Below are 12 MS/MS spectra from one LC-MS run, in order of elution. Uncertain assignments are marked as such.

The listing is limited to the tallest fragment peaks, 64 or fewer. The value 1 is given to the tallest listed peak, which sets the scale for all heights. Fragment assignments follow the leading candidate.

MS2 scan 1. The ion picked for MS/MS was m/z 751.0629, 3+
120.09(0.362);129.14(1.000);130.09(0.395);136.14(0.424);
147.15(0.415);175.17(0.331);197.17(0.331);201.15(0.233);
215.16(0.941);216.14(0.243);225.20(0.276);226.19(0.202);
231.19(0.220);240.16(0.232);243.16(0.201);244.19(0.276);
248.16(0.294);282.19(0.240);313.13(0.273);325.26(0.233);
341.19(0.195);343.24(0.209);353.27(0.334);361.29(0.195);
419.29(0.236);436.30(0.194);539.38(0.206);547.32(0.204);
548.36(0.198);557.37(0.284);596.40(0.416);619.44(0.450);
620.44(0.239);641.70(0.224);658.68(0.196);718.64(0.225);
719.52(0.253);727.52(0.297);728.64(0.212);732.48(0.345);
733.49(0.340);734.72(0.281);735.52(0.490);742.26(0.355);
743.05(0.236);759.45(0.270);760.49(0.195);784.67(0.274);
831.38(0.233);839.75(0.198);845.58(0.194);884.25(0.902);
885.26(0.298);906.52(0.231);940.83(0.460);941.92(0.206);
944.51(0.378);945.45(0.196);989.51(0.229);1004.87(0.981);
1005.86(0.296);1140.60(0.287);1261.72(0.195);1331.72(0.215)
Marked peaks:
m/z 147.15: y1 +K
m/z 419.29: y4 +GSK
m/z 619.44: y6 +AE
m/z 732.48: y7 +I
m/z 845.58: y8 +L
m/z 1331.72: y13
m/z 784.67: y15^2 +VH
m/z 884.25: y17^2 +AQ
m/z 940.83: y18^2 +I
m/z 1004.87: y20^2 +GA
m/z 243.16: b2 +EI
m/z 129.14: y1-H2O
m/z 557.37: y11-H2O^2
m/z 225.20: b2-H2O
m/z 282.19: b3-H2O
m/z 353.27: b4-H2O
m/z 215.16: a2
m/z 343.24: a4
m/z 620.44: y6 isotope
Rank 1: EIGAIAQVHAENGDLIAEGSKK as its M+1 isotope (near certain)
PTMs: none

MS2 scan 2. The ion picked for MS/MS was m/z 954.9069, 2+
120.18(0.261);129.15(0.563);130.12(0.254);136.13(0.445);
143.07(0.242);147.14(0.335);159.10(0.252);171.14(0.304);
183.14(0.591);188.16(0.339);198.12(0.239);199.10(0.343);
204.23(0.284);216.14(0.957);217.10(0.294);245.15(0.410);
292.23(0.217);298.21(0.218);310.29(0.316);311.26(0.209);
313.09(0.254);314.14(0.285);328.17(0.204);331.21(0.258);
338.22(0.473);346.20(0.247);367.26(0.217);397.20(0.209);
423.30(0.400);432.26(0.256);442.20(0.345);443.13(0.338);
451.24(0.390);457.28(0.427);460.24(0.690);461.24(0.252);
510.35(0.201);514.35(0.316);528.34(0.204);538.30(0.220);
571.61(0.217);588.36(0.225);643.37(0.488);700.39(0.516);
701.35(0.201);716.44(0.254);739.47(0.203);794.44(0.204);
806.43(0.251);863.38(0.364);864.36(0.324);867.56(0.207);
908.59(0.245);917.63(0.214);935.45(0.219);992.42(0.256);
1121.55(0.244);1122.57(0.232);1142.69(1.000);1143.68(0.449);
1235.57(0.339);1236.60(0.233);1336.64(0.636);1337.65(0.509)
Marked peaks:
m/z 147.14: y1 +K
m/z 310.29: y2 +Y
m/z 457.28: y3 +F
m/z 643.37: y4 +E[Carbamidomethyl]
m/z 700.39: y5 +G
m/z 863.38: y6 +Y
m/z 992.42: y7 +E
m/z 1121.55: y8 +E
m/z 1235.57: y9 +N
m/z 1336.64: y10 +T
m/z 216.14: b2 +NT
m/z 331.21: b3 +D
m/z 460.24: b4 +E
m/z 129.15: y1-H2O
m/z 292.23: y2-H2O
m/z 716.44: y11-H2O^2
m/z 198.12: b2-H2O
m/z 199.10: b2-NH3
m/z 313.09: b3-H2O
m/z 314.14: b3-NH3
m/z 442.20: b4-H2O
m/z 188.16: a2
m/z 432.26: a4
m/z 120.18: immonium F
m/z 136.13: immonium Y
m/z 461.24: b4 isotope
m/z 701.35: y5 isotope
m/z 1236.60: y9 isotope
m/z 1337.65: y10 isotope
Rank 1: NTDEITNEEYGE[Carbamidomethyl]FYK (toss-up); alternatively NTDEITNE[Carbamidomethyl]EYGEFYK (long shot); alternatively NTDEITNEE[Carbamidomethyl]YGEFYK (long shot)
The site of the modification is ambiguous.

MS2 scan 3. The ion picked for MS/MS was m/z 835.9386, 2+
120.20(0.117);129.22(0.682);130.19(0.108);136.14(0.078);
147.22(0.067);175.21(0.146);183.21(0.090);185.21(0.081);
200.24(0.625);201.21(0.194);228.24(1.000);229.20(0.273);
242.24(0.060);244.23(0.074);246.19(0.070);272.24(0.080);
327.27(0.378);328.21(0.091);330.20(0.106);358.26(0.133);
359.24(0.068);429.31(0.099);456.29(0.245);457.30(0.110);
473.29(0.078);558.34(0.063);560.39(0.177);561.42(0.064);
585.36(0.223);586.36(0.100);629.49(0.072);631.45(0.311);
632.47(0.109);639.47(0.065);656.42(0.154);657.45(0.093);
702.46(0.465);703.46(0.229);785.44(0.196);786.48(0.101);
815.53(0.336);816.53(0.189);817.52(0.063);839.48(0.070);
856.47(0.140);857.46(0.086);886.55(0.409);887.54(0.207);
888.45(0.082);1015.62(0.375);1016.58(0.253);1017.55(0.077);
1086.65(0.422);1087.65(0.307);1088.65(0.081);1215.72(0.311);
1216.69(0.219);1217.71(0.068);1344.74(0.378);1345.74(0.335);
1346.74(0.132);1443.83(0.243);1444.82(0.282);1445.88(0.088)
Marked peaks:
m/z 175.21: y1 +R
m/z 246.19: y2 +A
m/z 473.29: y4 +NL
m/z 560.39: y5 +S
m/z 631.45: y6 +A
m/z 702.46: y7 +A
m/z 815.53: y8 +L
m/z 886.55: y9 +A
m/z 1015.62: y10 +E
m/z 1086.65: y11 +A
m/z 1215.72: y12 +E
m/z 1344.74: y13 +E
m/z 1443.83: y14 +V
m/z 228.24: b2 +[Carbamidomethyl]-VA
m/z 327.27: b3 +V
m/z 456.29: b4 +E
m/z 585.36: b5 +E
m/z 656.42: b6 +A
m/z 785.44: b7 +E
m/z 856.47: b8 +A
m/z 839.48: b8-NH3
m/z 129.22: a1
m/z 200.24: a2
m/z 561.42: y5 isotope
m/z 586.36: b5 isotope
m/z 632.47: y6 isotope
m/z 703.46: y7 isotope
m/z 786.48: b7 isotope
m/z 816.53: y8 isotope
m/z 857.46: b8 isotope
m/z 887.54: y9 isotope
m/z 1016.58: y10 isotope
m/z 1087.65: y11 isotope
m/z 1216.69: y12 isotope
m/z 1345.74: y13 isotope
Rank 1: [Carbamidomethyl]-VAVEEAEALAASNLAR (likely)

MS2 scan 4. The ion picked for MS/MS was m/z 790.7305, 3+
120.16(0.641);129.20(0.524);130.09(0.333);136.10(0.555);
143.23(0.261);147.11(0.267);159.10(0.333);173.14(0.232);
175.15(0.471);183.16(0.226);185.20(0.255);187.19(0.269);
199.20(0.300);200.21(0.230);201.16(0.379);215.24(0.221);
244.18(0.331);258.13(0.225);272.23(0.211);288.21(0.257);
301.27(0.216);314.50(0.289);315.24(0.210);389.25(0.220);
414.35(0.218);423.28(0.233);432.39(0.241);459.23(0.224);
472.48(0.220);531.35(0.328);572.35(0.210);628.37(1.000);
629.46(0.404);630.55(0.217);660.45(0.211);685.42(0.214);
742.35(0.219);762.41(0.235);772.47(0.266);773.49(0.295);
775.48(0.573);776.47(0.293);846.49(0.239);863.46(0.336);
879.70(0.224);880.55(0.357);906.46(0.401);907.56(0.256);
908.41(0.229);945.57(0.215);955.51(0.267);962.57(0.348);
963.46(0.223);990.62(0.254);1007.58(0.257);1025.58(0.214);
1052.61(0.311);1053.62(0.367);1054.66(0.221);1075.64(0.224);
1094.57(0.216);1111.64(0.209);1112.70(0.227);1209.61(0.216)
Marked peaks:
m/z 175.15: y1 +R
m/z 531.35: y5
m/z 628.37: y6 +P
m/z 775.48: y7 +F
m/z 906.46: y8 +M
m/z 1007.58: y9 +T
m/z 1094.57: y10 +S
m/z 301.27: b2 +[Carbamidomethyl]-KD
m/z 414.35: b3 +L
m/z 762.41: b6 +YAN
m/z 863.46: b7 +T
m/z 432.39: b7^2
m/z 962.57: b8 +V
m/z 1075.64: b9 +L
m/z 272.23: y2-H2O
m/z 846.49: b7-NH3
m/z 945.57: b8-NH3
m/z 120.16: immonium F
m/z 136.10: immonium Y
m/z 629.46: y6 isotope
m/z 776.47: y7 isotope
m/z 907.56: y8 isotope
m/z 963.46: b8 isotope
Rank 1: [Carbamidomethyl]-KDLYANTVLSGGSTMFPGIADR (toss-up); alternatively KD[Carbamidomethyl]LYANTVLSGGSTMFPGIADR (long shot)
The site of the modification is ambiguous.

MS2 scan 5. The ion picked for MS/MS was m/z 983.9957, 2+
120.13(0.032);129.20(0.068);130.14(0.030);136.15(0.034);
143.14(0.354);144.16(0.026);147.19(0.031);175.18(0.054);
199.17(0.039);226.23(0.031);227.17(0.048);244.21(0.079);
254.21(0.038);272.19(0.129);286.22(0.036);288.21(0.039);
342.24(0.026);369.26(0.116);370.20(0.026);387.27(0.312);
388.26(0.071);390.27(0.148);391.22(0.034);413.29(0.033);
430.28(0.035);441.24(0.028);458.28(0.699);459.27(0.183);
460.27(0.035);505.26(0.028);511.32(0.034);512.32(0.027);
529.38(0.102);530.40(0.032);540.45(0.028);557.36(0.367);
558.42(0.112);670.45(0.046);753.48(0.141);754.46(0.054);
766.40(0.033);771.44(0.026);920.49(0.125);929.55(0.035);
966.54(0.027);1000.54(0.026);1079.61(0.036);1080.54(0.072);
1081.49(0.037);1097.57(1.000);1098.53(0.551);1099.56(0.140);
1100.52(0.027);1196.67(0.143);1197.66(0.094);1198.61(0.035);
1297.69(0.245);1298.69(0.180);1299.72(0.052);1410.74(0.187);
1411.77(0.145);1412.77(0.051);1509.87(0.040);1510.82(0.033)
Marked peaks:
m/z 175.18: y1 +R
m/z 390.27: y3 +SQ
m/z 505.26: y4 +D
m/z 766.40: y6 +FN
m/z 929.55: y7 +Y
m/z 1000.54: y8 +A
m/z 1097.57: y9 +P
m/z 1196.67: y10 +V
m/z 1297.69: y11 +T
m/z 1410.74: y12 +I
m/z 1509.87: y13 +V
m/z 272.19: b2 +[Carbamidomethyl]-IT
m/z 387.27: b3 +D
m/z 458.28: b4 +A
m/z 557.36: b5 +V
m/z 670.45: b6 +I
m/z 771.44: b7 +T
m/z 286.22: y2-NH3
m/z 1079.61: y9-H2O
m/z 1080.54: y9-NH3
m/z 254.21: b2-H2O
m/z 369.26: b3-H2O
m/z 441.24: b4-NH3
m/z 753.48: b7-H2O
m/z 143.14: a1
m/z 244.21: a2
m/z 430.28: a4
m/z 529.38: a5
m/z 120.13: immonium F
m/z 136.15: immonium Y
m/z 388.26: b3 isotope
m/z 391.22: y3 isotope
m/z 459.27: b4 isotope
m/z 558.42: b5 isotope
m/z 1081.49: y9-NH3 isotope
m/z 1098.53: y9 isotope
m/z 1197.66: y10 isotope
m/z 1298.69: y11 isotope
m/z 1411.77: y12 isotope
m/z 1510.82: y13 isotope
Rank 1: [Carbamidomethyl]-ITDAVITVPAYFNDSQR (likely)

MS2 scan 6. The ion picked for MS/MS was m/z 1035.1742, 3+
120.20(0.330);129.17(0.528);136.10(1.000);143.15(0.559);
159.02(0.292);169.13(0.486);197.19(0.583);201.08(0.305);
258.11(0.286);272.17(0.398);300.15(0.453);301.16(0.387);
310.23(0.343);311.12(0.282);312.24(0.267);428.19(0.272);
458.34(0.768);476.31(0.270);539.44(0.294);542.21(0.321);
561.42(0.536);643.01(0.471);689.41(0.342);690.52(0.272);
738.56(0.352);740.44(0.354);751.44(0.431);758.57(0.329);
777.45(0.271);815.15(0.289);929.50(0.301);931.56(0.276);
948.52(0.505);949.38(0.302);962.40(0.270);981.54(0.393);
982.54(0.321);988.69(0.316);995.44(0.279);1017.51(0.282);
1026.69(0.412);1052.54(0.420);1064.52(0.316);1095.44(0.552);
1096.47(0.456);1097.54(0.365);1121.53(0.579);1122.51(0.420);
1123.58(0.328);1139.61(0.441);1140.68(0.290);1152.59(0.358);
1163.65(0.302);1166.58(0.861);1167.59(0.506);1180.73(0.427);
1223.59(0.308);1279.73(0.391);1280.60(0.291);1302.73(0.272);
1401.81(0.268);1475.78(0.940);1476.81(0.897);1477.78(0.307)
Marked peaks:
m/z 458.34: y4
m/z 948.52: y8
m/z 1095.44: y9 +F
m/z 1166.58: y10 +A
m/z 1279.73: y11 +I
m/z 1475.78: y13 +PV
m/z 738.56: y13^2
m/z 1026.69: y18^2
m/z 751.44: b6
m/z 981.54: b8 +TE
m/z 1052.54: b9 +A
m/z 1139.61: b10 +S
m/z 1302.73: b11 +Y
m/z 1401.81: b12 +V
m/z 758.57: b13^2 +N
m/z 815.15: b14^2 +I
m/z 1017.51: y18-H2O^2
m/z 1121.53: b10-H2O
m/z 120.20: immonium F
m/z 136.10: immonium Y
m/z 949.38: y8 isotope
m/z 1096.47: y9 isotope
m/z 1122.51: b10-H2O isotope
m/z 1140.68: b10 isotope
m/z 1167.59: y10 isotope
m/z 1280.60: y11 isotope
m/z 1476.81: y13 isotope
Rank 1: IDH[Carbamidomethyl]QSITEASYVNIPVIAFC[Carbamidomethyl]NTDSPVR (toss-up); alternatively [Carbamidomethyl]-IDHQSITEASYVNIPVIAFC[Carbamidomethyl]NTDSPVR (long shot); alternatively IDHQSITE[Carbamidomethyl]ASYVNIPVIAFC[Carbamidomethyl]NTDSPVR (long shot); alternatively ID[Carbamidomethyl]HQSITEASYVNIPVIAFC[Carbamidomethyl]NTDSPVR (long shot)
The site of the modification is ambiguous.

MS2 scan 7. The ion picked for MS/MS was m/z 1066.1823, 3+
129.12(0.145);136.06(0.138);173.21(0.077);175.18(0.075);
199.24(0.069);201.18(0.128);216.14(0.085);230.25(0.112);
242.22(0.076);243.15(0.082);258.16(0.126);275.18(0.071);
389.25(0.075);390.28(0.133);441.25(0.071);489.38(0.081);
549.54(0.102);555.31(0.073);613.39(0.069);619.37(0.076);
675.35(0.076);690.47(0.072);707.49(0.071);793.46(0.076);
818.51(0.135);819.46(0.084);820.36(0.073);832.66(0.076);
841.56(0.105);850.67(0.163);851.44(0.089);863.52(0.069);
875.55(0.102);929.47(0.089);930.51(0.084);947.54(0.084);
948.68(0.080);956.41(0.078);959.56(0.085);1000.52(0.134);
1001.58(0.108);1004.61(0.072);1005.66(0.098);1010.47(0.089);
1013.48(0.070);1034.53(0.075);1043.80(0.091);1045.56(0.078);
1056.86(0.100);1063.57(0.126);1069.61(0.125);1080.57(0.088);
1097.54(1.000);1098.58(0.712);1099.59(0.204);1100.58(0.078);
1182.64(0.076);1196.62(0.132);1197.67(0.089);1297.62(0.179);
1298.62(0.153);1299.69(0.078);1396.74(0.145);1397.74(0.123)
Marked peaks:
m/z 175.18: y1 +R
m/z 390.28: y3 +SQ
m/z 619.37: y5 +ND
m/z 929.47: y7 +YF
m/z 1000.52: y8 +A
m/z 1097.54: y9 +P
m/z 549.54: y9^2
m/z 1196.62: y10 +V
m/z 1297.62: y11 +T
m/z 1396.74: y12 +V
m/z 1063.57: y20^2
m/z 793.46: b7
m/z 956.41: b8 +Y
m/z 1069.61: b9 +L
m/z 707.49: b13^2
m/z 850.67: b16^2 +TNA
m/z 1080.57: y9-NH3
m/z 258.16: b2-H2O
m/z 136.06: immonium Y
m/z 1001.58: y8 isotope
m/z 1098.58: y9 isotope
m/z 1197.67: y10 isotope
m/z 1298.62: y11 isotope
m/z 1397.74: y12 isotope
Rank 1: M[Oxidation]KETAESYLGSTVTNAVVTVPAYFNDSQR as its M+2 isotope (near certain)
PTMs: oxidation on M1

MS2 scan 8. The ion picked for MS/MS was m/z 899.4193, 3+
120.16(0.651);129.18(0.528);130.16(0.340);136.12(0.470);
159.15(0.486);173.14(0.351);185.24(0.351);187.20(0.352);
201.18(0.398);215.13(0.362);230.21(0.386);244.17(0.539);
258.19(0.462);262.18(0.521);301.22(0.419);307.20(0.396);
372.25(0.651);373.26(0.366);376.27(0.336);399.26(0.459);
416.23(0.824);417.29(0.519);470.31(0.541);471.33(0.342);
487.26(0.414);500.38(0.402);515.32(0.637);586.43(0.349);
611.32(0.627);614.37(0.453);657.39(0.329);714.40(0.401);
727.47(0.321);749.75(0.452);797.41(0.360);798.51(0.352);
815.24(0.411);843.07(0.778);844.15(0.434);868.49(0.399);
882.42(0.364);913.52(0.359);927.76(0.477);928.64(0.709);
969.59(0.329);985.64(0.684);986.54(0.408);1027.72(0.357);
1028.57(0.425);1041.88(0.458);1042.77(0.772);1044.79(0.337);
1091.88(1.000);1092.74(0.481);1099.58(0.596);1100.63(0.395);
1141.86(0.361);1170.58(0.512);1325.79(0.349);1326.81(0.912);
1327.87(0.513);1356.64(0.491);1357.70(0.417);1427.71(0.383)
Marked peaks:
m/z 417.29: y4
m/z 611.32: y5 +H[Carbamidomethyl]
m/z 797.41: y7 +SV
m/z 868.49: y8 +A
m/z 1028.57: y9 +C[Carbamidomethyl]
m/z 1099.58: y10 +A
m/z 1170.58: y11 +A
m/z 1356.64: y13 +GE
m/z 1427.71: y14 +A
m/z 714.40: y14^2
m/z 843.07: y16^2 +WA
m/z 985.64: y19^2 +DGL
m/z 1091.88: y21^2 +VI
m/z 173.14: b2 +DG
m/z 301.22: b3 +Q
m/z 416.23: b4 +D
m/z 515.32: b5 +V
m/z 614.37: b6 +V
m/z 727.47: b7 +I
m/z 399.26: y4-H2O or y7^2
m/z 159.15: immonium W
m/z 1100.63: y10 isotope
m/z 1357.70: y13 isotope
Rank 1: DGQDVVIDGLWAAGEAAC[Carbamidomethyl]ASVH[Carbamidomethyl]GANR (likely)

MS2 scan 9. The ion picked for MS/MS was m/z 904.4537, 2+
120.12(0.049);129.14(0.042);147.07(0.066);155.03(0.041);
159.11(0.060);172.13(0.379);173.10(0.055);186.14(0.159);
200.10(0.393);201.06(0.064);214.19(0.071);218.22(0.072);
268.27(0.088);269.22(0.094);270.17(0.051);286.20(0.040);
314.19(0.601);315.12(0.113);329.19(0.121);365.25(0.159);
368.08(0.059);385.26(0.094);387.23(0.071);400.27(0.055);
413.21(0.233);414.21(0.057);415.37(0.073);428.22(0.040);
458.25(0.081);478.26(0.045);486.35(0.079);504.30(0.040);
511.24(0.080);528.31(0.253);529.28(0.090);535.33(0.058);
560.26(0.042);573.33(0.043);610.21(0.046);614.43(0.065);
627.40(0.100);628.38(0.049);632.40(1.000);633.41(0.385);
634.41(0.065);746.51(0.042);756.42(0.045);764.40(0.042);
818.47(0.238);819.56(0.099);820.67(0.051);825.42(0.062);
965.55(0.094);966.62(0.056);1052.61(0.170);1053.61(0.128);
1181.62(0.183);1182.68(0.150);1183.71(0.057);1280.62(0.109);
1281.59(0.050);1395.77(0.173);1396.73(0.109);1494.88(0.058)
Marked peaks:
m/z 147.07: y1 +K
m/z 218.22: y2 +A
m/z 365.25: y3 +F
m/z 478.26: y4 +L
m/z 535.33: y5 +G
m/z 632.40: y6 +P
m/z 818.47: y7 +W
m/z 965.55: y8 +F
m/z 1052.61: y9 +S
m/z 1181.62: y10 +E
m/z 1280.62: y11 +V
m/z 1395.77: y12 +D
m/z 1494.88: y13 +V
m/z 200.10: b2 +[Carbamidomethyl]-AA
m/z 314.19: b3 +N
m/z 413.21: b4 +V
m/z 528.31: b5 +D
m/z 627.40: b6 +V
m/z 756.42: b7 +E
m/z 614.43: y6-H2O
m/z 511.24: b5-NH3
m/z 610.21: b6-NH3
m/z 825.42: b8-H2O
m/z 172.13: a2
m/z 286.20: a3
m/z 385.26: a4
m/z 120.12: immonium F
m/z 159.11: immonium W
m/z 414.21: b4 isotope
m/z 529.28: b5 isotope
m/z 628.38: b6 isotope
m/z 633.41: y6 isotope
m/z 819.56: y7 isotope
m/z 966.62: y8 isotope
m/z 1053.61: y9 isotope
m/z 1182.68: y10 isotope
m/z 1281.59: y11 isotope
m/z 1396.73: y12 isotope
Rank 1: [Carbamidomethyl]-AANVDVESFWPGLFAK (likely)

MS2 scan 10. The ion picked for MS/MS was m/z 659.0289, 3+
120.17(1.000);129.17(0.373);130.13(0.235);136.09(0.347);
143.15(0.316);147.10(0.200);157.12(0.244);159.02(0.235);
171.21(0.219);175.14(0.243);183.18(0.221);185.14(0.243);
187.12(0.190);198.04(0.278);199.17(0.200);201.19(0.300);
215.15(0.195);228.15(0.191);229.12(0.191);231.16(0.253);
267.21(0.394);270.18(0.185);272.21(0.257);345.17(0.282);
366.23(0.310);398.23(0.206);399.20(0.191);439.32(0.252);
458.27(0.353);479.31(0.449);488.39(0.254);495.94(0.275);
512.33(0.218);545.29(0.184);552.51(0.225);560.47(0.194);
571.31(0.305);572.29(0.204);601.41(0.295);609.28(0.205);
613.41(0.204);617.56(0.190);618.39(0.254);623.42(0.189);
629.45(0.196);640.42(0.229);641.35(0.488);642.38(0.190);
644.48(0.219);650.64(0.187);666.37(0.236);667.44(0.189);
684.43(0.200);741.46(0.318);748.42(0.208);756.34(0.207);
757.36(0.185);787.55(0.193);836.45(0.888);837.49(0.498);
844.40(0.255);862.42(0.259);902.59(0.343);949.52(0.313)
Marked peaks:
m/z 147.10: y1 +K
m/z 439.32: y3 +YE
m/z 666.37: y5 +NI
m/z 836.45: y7 +GL
m/z 949.52: y8 +L
m/z 345.17: b3 +[Carbamidomethyl]-GTE
m/z 458.27: b4 +L
m/z 571.31: b5 +L
m/z 684.43: b6 +L
m/z 741.46: b7 +G
m/z 129.17: y1-H2O
m/z 136.09: immonium Y
m/z 837.49: y7 isotope
Rank 1: [Carbamidomethyl]-GTELLLGVDALGLNIYEK (likely)

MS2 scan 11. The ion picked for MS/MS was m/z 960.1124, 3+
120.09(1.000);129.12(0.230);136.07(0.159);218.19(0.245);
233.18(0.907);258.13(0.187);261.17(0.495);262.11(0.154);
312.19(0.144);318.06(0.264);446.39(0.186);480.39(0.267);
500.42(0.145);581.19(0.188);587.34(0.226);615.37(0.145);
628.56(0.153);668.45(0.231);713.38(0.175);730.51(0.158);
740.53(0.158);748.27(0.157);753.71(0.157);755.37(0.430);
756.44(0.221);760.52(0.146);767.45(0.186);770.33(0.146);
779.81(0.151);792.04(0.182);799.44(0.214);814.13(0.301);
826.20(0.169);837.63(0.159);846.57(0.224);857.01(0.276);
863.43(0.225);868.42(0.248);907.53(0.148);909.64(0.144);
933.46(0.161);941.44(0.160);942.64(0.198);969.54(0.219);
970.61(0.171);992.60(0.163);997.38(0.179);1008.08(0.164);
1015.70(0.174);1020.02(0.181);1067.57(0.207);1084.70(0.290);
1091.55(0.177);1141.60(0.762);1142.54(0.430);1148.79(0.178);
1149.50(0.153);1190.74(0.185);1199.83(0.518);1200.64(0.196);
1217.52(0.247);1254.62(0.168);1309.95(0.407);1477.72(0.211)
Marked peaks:
m/z 218.19: y2 +AK
m/z 480.39: y4 +FD
m/z 668.45: y6 +ST
m/z 755.37: y7 +S
m/z 868.42: y8 +I
m/z 969.54: y9 +T
m/z 1141.60: y11 +GD
m/z 1254.62: y12 +I
m/z 770.33: y14^2 +D[Cation:Na]F
m/z 857.01: y16^2 +SS
m/z 1020.02: y19^2 +QVV
m/z 1199.83: y22^2 +TEE
m/z 1309.95: y24^2 +GY
m/z 261.17: b2 +FL
m/z 1067.57: b9
m/z 1477.72: b13
m/z 129.12: y1-H2O
m/z 1190.74: y22-H2O^2
m/z 730.51: b13-H2O^2
m/z 233.18: a2
m/z 1084.70: y20^2 or y10
m/z 120.09: immonium F
m/z 136.07: immonium Y
m/z 756.44: y7 isotope
m/z 970.61: y9 isotope
m/z 1142.54: y11 isotope
Rank 1: FLGYTEEQVVSSDFIGDTISSTFDAK and a sodium ion in place of a proton (+21.982 Da), position not fixed by the fragments (very likely)

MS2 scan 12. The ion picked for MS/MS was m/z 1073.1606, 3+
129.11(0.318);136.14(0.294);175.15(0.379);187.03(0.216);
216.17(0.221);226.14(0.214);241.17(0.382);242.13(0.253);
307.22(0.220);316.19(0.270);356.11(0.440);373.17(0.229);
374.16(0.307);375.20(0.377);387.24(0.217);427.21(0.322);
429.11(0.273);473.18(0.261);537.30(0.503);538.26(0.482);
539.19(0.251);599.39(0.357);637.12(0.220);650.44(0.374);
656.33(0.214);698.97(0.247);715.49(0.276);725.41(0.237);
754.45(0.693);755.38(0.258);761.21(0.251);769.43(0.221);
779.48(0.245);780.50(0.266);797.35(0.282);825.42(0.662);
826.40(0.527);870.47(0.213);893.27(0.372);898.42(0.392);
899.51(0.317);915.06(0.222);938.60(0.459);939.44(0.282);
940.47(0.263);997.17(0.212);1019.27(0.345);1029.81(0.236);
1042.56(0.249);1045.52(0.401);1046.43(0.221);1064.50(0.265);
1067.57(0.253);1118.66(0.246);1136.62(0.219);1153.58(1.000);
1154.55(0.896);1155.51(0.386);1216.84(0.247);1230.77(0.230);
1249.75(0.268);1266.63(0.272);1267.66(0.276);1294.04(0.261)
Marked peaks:
m/z 307.22: y2 +C[Carbamidomethyl]K
m/z 537.30: y4 +TE
m/z 650.44: y5 +I
m/z 797.35: y6 +F
m/z 898.42: y7 +T
m/z 1045.52: y8 +F
m/z 893.27: y14^2
m/z 1294.04: y22^2
m/z 374.16: b3 +EED
m/z 473.18: b4 +V
m/z 316.19: b6^2 +GT
m/z 129.11: y1-H2O
m/z 779.48: y6-H2O
m/z 356.11: b3-H2O
m/z 136.14: immonium Y
m/z 1046.43: y8 isotope
Rank 1: EEDVGTGAGLFEINKFGDEYFTFITEC[Carbamidomethyl]K as its M+1 isotope (very likely)
PTMs: carbamidomethylation on C27

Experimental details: Sampled organism(s): Exaiptasia diaphana. The study asks how the identity of the dinoflagellate symbiont (native Breviolum minutum versus non-native Symbiodinium microadriaticum or Durusdinium trenchii) shapes the host proteome and metabolome response of the anemone Aiptasia to heat stress. Inoculated anemones were kept at control temperature or ramped to 32 °C, with 5 replicate jars per symbiont and temperature, and the host fraction was analysed. Host fraction separated from symbionts by centrifugation, freeze-dried; proteins from metabolite-extraction pellet by filter-aided prep (SDC, reduction, alkylation, trypsin), C18 desalting; nanoLC C18 gradient, Orbitrap Fusion Lumos DDA top-20 HCD, ion-trap MS2. enzyme=trypsin. The fragmentation method was HCD, and the measurements were made on Orbitrap Fusion Lumos. MS2 resolution: low (0.5 m/z tolerance).